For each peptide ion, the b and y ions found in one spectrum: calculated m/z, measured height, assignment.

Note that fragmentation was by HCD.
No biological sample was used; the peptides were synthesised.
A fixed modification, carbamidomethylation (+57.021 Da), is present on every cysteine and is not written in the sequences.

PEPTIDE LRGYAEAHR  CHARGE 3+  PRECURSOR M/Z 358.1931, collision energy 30
156.5926 33 y2^2+
175.1190 63 y1
192.1111 27 y3^2+
256.6324 3 y4^2+
270.1924 9 b2
292.1510 4 y5^2+
312.1779 62 y2
327.2139 14 b3
383.2150 100 y3
480.2439 5 y8^2+
490.2773 70 b4
512.2576 52 y4
561.3143 67 b5
583.2947 14 y5
690.3569 34 b6
761.3940 5 b7

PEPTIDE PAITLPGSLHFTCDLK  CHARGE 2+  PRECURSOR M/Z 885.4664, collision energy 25
147.1128 1 y1
169.0972 8 b2
260.1969 6 y2
282.1812 11 b3
383.2289 18 b4
496.3130 19 b5
636.3021 1 y5
637.8135 9 y11^2+
694.3556 3 y12^2+
744.8794 7 y13^2+
755.8716 2 b14^2+
783.3705 4 y6
801.4214 7 y14^2+
812.4136 1 b15^2+
836.9400 3 y15^2+
920.4294 5 y7
987.5622 1 b10
1120.5455 1 y9
1177.5670 3 y10
1274.6198 100 y11
1387.7039 6 y12
1488.7516 9 y13
1510.7358 5 b14

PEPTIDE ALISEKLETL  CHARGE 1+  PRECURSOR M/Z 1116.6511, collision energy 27
185.1284 2 b2
298.2125 7 b3
385.2445 5 b4
514.2871 16 b5
603.3712 18 y5
642.3821 22 b6
732.4138 8 y6
755.4662 81 b7
819.4458 18 y7
884.5088 100 b8
932.5299 7 y8
985.5565 56 b9

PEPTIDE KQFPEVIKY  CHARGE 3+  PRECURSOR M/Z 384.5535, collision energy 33
182.0812 28 y1
212.1337 2 y3^2+
257.1608 11 b2
310.1761 87 y2
374.7156 2 y6^2+
404.2292 100 b3
423.2602 23 y3
501.2820 11 b4
522.3286 13 y4
630.3246 19 b5
651.3712 4 y5

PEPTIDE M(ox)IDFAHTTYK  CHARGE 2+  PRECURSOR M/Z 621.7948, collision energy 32
147.1128 23 y1
261.1267 24 b2
310.1761 17 y2
325.1689 3 y5^2+
360.6874 1 y6^2+
376.1537 20 b3
411.2238 13 y3
434.2216 3 y7^2+
491.7351 7 y8^2+
512.2715 27 y4
523.2221 4 b4
548.2771 5 y9^2+
594.2592 6 b5
649.3304 31 y5
720.3675 28 y6
731.3181 4 b6
832.3658 3 b7
867.4359 35 y7
933.4135 3 b8
982.4629 100 y8
1095.5470 12 y9